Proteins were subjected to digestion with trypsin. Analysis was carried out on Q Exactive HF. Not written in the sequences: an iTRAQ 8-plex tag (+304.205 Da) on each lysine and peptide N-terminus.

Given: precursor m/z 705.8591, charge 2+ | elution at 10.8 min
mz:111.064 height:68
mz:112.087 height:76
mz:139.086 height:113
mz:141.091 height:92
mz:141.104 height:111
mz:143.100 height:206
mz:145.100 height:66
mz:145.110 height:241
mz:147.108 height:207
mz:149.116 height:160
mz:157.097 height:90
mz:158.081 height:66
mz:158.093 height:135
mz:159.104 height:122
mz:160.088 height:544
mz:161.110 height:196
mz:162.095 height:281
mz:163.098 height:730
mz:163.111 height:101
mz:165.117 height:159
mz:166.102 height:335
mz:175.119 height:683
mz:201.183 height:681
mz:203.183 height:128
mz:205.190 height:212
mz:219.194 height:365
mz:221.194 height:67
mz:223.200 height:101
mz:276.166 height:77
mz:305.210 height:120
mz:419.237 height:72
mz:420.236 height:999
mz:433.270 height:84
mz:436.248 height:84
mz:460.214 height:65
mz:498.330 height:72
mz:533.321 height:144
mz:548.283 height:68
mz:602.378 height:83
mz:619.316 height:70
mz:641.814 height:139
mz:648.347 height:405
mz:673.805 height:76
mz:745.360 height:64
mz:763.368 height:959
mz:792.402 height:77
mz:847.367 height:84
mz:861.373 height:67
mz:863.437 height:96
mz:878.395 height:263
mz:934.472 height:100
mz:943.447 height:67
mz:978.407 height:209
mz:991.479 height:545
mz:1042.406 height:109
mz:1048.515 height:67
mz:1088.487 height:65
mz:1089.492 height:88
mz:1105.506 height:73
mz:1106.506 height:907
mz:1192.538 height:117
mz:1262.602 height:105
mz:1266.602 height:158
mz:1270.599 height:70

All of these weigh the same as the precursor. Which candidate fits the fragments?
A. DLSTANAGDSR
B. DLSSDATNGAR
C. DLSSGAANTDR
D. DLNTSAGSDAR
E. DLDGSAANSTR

The answer is E, DLDGSAANSTR. Matches among the b and y ions: 5 for A, 5 for B, 5 for C, 5 for D and 14 for E.

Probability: 0.99
Ions assigned: y1 175.119; y2 276.166; y5 548.283; y6 619.316; y8 763.368; y9 878.395; y10 991.479; b1 420.236; b2 533.321; b3 648.347; b5 792.402; b6 863.437; b7 934.472; b8 1048.515; y1-NH3 158.093; y4-NH3 460.214; y8-H2O 745.360; y9-NH3 861.373; imm R-NH3 112.087; whole tag 305.210